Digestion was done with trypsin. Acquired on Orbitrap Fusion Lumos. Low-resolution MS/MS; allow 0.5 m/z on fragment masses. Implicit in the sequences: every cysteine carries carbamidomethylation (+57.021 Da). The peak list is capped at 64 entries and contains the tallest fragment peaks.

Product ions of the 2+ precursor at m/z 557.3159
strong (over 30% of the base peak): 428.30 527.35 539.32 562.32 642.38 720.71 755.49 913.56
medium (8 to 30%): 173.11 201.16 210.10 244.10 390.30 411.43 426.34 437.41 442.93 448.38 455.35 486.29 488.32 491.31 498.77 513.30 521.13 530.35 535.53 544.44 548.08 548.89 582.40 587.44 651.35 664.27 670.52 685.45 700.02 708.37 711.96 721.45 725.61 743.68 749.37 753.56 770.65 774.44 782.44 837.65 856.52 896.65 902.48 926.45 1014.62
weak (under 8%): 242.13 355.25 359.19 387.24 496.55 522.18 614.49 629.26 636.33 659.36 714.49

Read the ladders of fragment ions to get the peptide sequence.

Charge 2+ and m/z 557.3159 put the neutral mass of the precursor at 1112.617 Da.

y fragments, read from the C-terminus, starting with one water and one proton (19.018):
y 428.30: +409.28 = a gap (residues unknown)
y 527.35: +99.05 = V
y 642.38: +115.03 = D
y 755.49: +113.11 = L/I
y 856.52: +101.03 = T
y 913.56: +57.04 = G
y 1014.62: +101.06 = T
From the last y ion to the intact peptide (MH+): 99.00 = V

b fragments, read from the N-terminus, starting with one proton (1.007):
b2 201.16: +200.15 = perhaps A + E, or L/I + S, or T + V (order unknown)
b4 359.19: +158.03 = perhaps A + S, or G + T (order unknown)
b6 587.44: +228.25 = perhaps D + L/I, or E + V, or M + P, or N + N (order unknown)

That gives VTGTLDV<gap 409.28>; these steps do not settle the rest. Mass does not tell L from I, so L stands for either.

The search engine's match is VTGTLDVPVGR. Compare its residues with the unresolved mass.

Gap 409.28 -> PVGR (409.244)
Calculated mass 1112.619 Da; observed 1112.617 Da.

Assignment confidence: confident
Explained peaks:
173.11,a2
201.16,b2
359.19,b4
428.30,y4
527.35,y5
587.44,b6
642.38,y6
755.49,y7
856.52,y8
913.56,y9
1014.62,y10